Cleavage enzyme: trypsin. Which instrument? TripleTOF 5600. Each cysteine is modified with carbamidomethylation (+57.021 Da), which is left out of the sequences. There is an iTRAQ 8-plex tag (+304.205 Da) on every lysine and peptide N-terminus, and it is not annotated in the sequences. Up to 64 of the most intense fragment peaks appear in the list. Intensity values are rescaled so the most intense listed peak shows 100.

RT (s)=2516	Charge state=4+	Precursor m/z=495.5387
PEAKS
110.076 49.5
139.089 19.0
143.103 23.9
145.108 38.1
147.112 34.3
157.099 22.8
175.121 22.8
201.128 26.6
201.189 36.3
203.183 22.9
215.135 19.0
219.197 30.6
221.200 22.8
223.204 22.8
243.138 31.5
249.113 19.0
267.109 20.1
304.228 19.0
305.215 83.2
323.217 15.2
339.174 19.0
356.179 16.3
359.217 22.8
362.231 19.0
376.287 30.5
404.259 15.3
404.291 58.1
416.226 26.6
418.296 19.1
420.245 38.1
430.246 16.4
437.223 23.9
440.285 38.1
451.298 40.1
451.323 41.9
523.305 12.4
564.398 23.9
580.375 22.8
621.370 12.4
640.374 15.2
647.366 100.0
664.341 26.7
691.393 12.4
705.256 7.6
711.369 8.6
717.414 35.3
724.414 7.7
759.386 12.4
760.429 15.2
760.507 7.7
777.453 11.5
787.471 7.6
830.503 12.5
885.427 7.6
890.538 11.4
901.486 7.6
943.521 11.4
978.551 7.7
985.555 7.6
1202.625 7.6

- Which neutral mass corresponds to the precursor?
  1978.126 Da = 4 × (m/z − 1.00728).

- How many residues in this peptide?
  Residue count: 11.

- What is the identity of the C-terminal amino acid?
  That is lysine (K).

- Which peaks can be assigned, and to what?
  * 647.366 = b3
* 305.215 = whole tag
* 451.323 = y1
* 717.414 = y3
* 376.287 = a1
* 359.217 = y3++
* 830.503 = y4
* 691.393 = b9-H2O++
* 724.414 = y9++
* 985.555 = b6-NH3

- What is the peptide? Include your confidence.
  #1 VQDLLEFLHEK (prob. 0.95)

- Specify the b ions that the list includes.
  b3.

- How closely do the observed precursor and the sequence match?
  The theoretical value, m/z 495.5410, yields a relative error of -4.6 ppm.

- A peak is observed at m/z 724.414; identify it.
  The signal at m/z 724.414 corresponds to y9++, namely the last 9 residues (DLLEFLHEK), charge 2+.